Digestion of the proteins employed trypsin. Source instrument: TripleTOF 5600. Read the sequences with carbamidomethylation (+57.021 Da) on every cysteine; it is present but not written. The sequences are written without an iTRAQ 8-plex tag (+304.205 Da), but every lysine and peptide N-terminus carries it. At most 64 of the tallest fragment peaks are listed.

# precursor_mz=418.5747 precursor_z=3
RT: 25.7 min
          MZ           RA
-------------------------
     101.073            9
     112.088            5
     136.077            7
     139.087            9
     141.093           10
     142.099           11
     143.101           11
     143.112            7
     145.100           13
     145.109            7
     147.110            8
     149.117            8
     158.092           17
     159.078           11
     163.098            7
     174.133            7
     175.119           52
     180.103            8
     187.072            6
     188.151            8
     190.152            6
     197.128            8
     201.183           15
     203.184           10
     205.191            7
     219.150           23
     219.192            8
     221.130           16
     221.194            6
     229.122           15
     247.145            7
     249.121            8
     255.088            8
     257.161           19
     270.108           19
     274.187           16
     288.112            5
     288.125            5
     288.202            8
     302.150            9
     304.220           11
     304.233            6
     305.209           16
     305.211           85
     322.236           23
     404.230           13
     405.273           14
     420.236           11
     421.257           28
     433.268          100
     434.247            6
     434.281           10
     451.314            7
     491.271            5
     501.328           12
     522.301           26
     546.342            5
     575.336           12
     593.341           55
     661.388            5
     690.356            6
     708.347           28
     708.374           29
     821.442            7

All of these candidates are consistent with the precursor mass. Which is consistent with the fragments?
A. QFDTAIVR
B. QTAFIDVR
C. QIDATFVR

Choose C, QIDATFVR.

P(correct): 0.99
Interpreted peaks: imm(Q) (101.073); imm(R-NH3) (112.088); y1-NH3 (158.092); DA-CO internal (159.078); y1 (175.119); DA internal (187.072); FV-CO internal (219.150); FV internal (247.145); y2-NH3 (257.161); y2 (274.187); cleaved tag (305.211); y3-NH3 (404.230); a1 (405.273); y3 (421.257); b1 (433.268); y4 (522.301); y5-H2O (575.336); y5 (593.341); b3 (661.388); y6-H2O (690.356); y6 (708.374); y7 (821.442)